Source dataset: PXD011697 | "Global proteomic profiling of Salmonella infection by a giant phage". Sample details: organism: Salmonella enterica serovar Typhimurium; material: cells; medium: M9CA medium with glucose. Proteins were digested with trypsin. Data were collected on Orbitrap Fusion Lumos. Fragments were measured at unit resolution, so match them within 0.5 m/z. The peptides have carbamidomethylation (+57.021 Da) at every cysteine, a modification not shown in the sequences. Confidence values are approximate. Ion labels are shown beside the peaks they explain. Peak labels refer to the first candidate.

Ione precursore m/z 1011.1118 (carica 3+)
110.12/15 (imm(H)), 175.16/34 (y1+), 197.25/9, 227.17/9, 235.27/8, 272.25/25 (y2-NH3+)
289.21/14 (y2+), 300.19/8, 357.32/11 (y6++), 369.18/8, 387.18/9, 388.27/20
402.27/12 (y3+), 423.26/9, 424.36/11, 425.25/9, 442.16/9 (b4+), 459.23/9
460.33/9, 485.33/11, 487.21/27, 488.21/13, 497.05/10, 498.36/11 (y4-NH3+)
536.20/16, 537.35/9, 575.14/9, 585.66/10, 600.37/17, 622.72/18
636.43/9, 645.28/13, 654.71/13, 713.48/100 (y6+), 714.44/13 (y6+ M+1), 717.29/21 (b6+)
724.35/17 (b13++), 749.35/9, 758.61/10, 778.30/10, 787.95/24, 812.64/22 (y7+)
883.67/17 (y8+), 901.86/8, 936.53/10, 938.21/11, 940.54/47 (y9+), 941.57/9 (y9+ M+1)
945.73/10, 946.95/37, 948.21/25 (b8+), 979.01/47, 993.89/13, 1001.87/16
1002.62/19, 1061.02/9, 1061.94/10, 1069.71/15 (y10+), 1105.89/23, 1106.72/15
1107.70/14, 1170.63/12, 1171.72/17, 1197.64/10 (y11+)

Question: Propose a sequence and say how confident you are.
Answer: SCGHCDACISGNQINCQEGAVPTILNR
Probability: 99%
Not ruled out: nothing close

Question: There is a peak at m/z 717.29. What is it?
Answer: The peak at m/z 717.29 is the ion b6+, which here means the first 6 residues (SCGHCD), charge 1+.

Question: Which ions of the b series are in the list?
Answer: b4, b6, b8 and b13.